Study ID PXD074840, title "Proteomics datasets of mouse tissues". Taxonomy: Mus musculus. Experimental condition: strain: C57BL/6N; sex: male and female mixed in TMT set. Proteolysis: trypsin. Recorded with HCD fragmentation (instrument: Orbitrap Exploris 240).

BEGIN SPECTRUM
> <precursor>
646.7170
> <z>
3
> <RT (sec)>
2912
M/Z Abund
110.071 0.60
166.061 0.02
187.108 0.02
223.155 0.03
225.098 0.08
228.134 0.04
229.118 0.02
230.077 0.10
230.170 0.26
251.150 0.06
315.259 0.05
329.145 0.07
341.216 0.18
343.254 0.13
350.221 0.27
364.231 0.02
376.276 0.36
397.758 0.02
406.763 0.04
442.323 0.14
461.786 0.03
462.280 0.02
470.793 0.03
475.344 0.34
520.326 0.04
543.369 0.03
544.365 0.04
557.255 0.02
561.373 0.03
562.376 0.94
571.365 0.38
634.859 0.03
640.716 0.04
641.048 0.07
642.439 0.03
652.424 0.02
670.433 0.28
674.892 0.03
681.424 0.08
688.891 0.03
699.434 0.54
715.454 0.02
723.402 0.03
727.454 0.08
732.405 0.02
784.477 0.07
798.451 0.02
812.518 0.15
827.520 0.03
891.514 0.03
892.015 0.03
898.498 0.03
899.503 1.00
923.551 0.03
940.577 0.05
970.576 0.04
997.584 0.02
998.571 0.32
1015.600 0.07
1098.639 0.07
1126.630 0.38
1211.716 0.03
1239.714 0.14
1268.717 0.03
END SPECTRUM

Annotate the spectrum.
110.071 -> imm H, 187.108 -> int(SV), 223.155 -> int(LH-CO), 225.098 -> int(HS), 228.134 -> int(VQ), 229.118 -> int(VE), 230.077 -> int(GGD), 230.170 -> tag ion, 251.150 -> int(LH), 315.259 -> a1, 329.145 -> int(VGGD), 341.216 -> y4-H2O++, 343.254 -> b1, 350.221 -> y4++, 376.276 -> y1, 397.758 -> y5-H2O++, 406.763 -> y5++, 442.323 -> b2, 461.786 -> y6-H2O++, 462.280 -> y6-NH3++, 470.793 -> y6++, 475.344 -> y2, 520.326 -> y7++, 543.369 -> a3, 544.365 -> y3-H2O, 562.376 -> y3, 571.365 -> b3, 634.859 -> y10++, 640.716 -> precursor-H2O+++, 641.048 -> precursor-NH3+++, 642.439 -> a4, 652.424 -> b4-H2O, 670.433 -> b4, 681.424 -> y4-H2O, 688.891 -> b11++, 699.434 -> y4, 723.402 -> b12-H2O++, 727.454 -> b5, 732.405 -> b12++, 784.477 -> b6, 798.451 -> y13++, 812.518 -> y5, 899.503 -> b7, 923.551 -> y6-NH3, 940.577 -> y6, 970.576 -> a8, 998.571 -> b8, 1098.639 -> a9, 1126.630 -> b9, 1211.716 -> a10, 1239.714 -> b10, 1268.717 -> y10

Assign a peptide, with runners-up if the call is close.
(+229.16)-LVEVGGDVQLHSVK(+229.16) 0.99

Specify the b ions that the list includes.
b1, b2, b3, b4, b5, b6, b7, b8, b9, b10, b11 and b12.